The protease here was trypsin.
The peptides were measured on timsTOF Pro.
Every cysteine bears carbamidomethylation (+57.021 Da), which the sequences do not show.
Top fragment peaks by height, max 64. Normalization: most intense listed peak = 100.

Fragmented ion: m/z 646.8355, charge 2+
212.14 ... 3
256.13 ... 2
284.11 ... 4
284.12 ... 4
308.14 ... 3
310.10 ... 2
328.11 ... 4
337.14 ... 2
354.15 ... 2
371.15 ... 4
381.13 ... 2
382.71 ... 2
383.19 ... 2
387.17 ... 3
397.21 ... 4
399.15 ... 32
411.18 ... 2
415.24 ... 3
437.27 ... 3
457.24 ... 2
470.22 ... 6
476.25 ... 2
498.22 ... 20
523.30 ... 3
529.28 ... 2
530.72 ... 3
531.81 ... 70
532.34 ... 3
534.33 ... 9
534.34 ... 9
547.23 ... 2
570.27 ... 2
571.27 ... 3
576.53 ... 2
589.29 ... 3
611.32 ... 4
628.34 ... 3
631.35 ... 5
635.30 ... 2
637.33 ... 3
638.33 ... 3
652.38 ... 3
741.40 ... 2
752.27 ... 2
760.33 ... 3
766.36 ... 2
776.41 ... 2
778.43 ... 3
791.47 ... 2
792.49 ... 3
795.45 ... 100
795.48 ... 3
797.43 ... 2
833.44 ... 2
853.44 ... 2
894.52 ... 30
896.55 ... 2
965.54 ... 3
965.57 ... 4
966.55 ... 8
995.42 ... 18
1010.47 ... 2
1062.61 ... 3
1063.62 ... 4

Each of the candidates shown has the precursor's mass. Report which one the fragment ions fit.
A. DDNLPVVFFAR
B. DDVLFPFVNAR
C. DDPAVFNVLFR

Option C. For the b and y ions, the match counts are 2 for A, 2 for B and 9 for C.

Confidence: 0.99
Peak assignments:
| m/z | ion |
|---|---|
| 310.10 | b3-H2O |
| 328.11 | b3 |
| 371.15 | a4 |
| 381.13 | b4-H2O |
| 383.19 | internal DPAV |
| 399.15 | b4 |
| 415.24 | internal PAVF |
| 470.22 | a5 |
| 498.22 | b5 |
| 523.30 | y9-NH3^2+ |
| 529.28 | internal PAVFN |
| 531.81 | y9^2+ |
| 534.34 | y4 |
| 628.34 | internal PAVFNV |
| 631.35 | y5-NH3 |
| 638.33 | prec-NH3^2+ |
| 778.43 | y6-NH3 |
| 795.45 | y6 |
| 894.52 | y7 |
| 965.57 | y8 |
| 1062.61 | y9 |
| 1063.62 | y9 M+1 |